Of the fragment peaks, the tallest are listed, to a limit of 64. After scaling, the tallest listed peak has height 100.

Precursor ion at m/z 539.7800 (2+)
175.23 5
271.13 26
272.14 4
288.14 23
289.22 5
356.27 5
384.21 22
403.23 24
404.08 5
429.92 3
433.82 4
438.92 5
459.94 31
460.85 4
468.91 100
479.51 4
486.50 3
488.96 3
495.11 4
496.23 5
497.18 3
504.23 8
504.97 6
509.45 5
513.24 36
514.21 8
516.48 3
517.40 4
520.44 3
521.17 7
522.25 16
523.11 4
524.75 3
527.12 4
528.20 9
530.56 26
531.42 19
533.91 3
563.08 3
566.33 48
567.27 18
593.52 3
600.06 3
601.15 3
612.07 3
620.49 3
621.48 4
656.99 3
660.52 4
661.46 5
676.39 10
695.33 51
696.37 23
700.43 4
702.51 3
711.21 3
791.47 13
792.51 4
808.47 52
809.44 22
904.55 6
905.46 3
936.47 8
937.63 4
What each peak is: 175.23 = y1 | 288.14 = y2 | 403.23 = y3 | 566.33 = y4 | 695.33 = y5 | 808.47 = y6 | 936.47 = y7 | 468.91 = y7(2+) | 504.23 = y8(2+) | 271.13 = b3 | 384.21 = b4 | 513.24 = b5 | 676.39 = b6 | 904.55 = b8 | 459.94 = y7-H2O(2+) | 496.23 = b5-NH3 | 356.27 = a4 | 791.47 = b7 or y6-NH3 | 530.56 = precursor-H2O(2+) | 404.08 = y3 isotope | 514.21 = b5 isotope | 567.27 = y4 isotope | 696.37 = y5 isotope | 809.44 = y6 isotope | 905.46 = b8 isotope | 937.63 = y7 isotope
Best match: AAQLEYDLR (confident, 99%)
Modified residues: none | Formula: C47H75N13O16 | Calculated monoisotopic mass: 1077.5455 Da | Precursor error: -0.0 ppm | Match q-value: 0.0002 | Precursor neutral mass: 1077.545 Da | Stretches of unproven order: none

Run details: The sample under study is from Chlamydomonas reinhardtii. Peptides were generated by digestion with trypsin. Fragment tolerance: 0.5 m/z.